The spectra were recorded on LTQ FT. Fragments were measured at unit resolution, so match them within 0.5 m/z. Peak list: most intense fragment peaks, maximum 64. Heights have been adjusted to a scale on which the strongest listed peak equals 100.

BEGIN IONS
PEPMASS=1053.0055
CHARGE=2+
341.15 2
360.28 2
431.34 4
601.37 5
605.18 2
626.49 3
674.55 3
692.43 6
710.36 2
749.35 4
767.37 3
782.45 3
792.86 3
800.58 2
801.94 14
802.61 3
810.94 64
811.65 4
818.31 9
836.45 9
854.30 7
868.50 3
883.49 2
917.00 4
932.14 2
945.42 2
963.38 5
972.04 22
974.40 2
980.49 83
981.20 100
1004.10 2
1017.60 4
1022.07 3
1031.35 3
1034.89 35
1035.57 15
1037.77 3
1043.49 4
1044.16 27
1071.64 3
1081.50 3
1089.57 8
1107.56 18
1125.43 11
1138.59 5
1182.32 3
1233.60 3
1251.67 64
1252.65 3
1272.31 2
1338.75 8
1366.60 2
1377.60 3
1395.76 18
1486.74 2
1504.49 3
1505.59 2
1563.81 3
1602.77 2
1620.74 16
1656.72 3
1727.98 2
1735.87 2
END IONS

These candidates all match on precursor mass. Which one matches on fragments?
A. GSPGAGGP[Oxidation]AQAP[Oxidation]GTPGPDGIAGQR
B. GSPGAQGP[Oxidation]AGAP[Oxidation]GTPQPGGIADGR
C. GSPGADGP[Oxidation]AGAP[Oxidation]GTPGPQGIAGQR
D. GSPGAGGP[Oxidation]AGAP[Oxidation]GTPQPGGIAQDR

C, namely GSPGADGP[Oxidation]AGAP[Oxidation]GTPGPQGIAGQR. b and y ions matched in the spectrum: 13 for A, 9 for B, 20 for C and 5 for D.

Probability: 0.99
Peak identities: y22++ = 981.20, y10+ = 980.49, y18++ = 810.94, y13+ = 1251.67, parent-H2O++ = 1044.16, y22-H2O++ = 972.04, b14-H2O+ = 1107.56, y18+ = 1620.74, y18-H2O++ = 801.94, b14+ = 1125.43, b11-H2O+ = 836.45, b11+ = 854.30, y12+ = 1138.59, y6+ = 601.37, y10-NH3+ = 963.38, y4+ = 431.34, y17++ = 782.45, b20-H2O+ = 1656.72, y19++ = 868.50, y11+ = 1081.50, y17+ = 1563.81, y13+ isotope = 1252.65, y13++ = 626.49, y13-H2O+ = 1233.60, b18+ = 1504.49, y9+ = 883.49, y19+ = 1735.87, b18+ isotope = 1505.59, b18-H2O+ = 1486.74, y3+ = 360.28, y18-H2O+ = 1602.77